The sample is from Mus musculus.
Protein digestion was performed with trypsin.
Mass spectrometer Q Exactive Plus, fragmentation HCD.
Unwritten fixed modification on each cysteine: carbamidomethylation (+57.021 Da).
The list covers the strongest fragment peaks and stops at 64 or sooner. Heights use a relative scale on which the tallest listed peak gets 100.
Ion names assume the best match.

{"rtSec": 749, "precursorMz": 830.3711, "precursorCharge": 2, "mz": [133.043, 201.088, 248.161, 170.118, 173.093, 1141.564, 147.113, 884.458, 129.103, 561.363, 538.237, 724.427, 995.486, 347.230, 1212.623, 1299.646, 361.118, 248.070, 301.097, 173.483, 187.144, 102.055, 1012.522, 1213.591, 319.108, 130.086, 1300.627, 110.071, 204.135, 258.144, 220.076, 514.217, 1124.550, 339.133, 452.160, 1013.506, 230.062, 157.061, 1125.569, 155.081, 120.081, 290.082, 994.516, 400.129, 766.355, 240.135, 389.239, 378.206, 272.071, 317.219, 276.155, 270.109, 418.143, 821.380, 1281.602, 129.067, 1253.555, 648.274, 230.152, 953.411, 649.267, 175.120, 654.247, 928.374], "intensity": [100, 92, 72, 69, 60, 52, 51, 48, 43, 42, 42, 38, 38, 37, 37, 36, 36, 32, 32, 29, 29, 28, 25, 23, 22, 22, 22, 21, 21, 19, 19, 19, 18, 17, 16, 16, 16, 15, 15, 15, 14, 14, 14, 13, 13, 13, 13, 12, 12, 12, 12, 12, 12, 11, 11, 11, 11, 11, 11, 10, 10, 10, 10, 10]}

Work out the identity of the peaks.
* 147.11 = y1
* 248.16 = y2
* 347.23 = y3
* 561.36 = y4
* 724.43 = y5
* 884.46 = y6
* 1012.52 = y7
* 1141.56 = y8
* 201.09 = b2
* 361.12 = b3
* 129.10 = y1-H2O
* 130.09 = y1-NH3
* 230.15 = y2-H2O
* 995.49 = y7-NH3
* 173.09 = a2
* 220.08 = internal CS-CO
* 230.06 = internal CS-H2O
* 248.07 = internal CS
* 272.07 = internal EC-H2O
* 290.08 = internal EC
* 301.10 = internal CSA-H2O
* 319.11 = internal CSA
* 378.21 = internal YK[hydroxyisobutyryl]
* 400.13 = internal EQC-H2O
* 418.14 = internal EQC
* 452.16 = internal QCY
* 538.24 = internal CYK[hydroxyisobutyryl]
* 102.06 = imm. E
* 133.04 = imm. C(cam)

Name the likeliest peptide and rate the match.
AECSAEQCYK[hydroxyisobutyryl]VTK, probability 90%

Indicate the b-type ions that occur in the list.
b2 and b3.